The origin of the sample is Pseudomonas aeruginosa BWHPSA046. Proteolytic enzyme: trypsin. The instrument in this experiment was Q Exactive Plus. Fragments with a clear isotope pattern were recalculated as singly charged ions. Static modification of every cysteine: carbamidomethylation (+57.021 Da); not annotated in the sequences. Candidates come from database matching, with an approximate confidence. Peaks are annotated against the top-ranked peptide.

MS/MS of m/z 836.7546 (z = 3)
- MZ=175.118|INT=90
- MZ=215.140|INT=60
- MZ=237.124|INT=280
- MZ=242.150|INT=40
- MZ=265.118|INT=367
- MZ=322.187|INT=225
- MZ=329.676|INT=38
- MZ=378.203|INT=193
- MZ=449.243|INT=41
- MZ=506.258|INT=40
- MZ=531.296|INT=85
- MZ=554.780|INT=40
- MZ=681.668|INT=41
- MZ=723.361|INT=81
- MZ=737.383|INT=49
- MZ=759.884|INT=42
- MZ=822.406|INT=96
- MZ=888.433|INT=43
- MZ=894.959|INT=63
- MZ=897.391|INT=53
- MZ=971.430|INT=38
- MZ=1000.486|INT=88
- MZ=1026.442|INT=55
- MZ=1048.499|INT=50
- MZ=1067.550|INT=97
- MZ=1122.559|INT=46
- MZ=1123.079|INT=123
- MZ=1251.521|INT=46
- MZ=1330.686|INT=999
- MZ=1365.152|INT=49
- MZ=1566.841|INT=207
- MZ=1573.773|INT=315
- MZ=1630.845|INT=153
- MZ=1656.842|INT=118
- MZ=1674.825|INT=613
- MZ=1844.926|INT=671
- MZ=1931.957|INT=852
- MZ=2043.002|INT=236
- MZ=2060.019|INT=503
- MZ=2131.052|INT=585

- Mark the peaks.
  1330.686 y13
1931.957 y20
1844.926 y19
1674.825 y17
2131.052 y22
2060.019 y21
265.118 b2
1573.773 y16
237.124 a2
2043.002 y21-NH3
322.187 y2
378.203 b3
175.118 y1
531.296 y10++
723.361 y14++
215.140 int(LT)
449.243 b4

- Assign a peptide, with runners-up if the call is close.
  TYLAQSGLTGADGPDASSAGRPLFR (confident)

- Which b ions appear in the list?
  b2, b3 and b4.

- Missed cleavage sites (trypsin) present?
  No missed sites.

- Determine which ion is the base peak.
  At m/z 1330.686: y13, corresponding to the last 13 residues (GPDASSAGRPLFR), charge 1+.

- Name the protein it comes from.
  Membrane protein insertase YidC (yidC, Q9HT06), residues 129 to 153.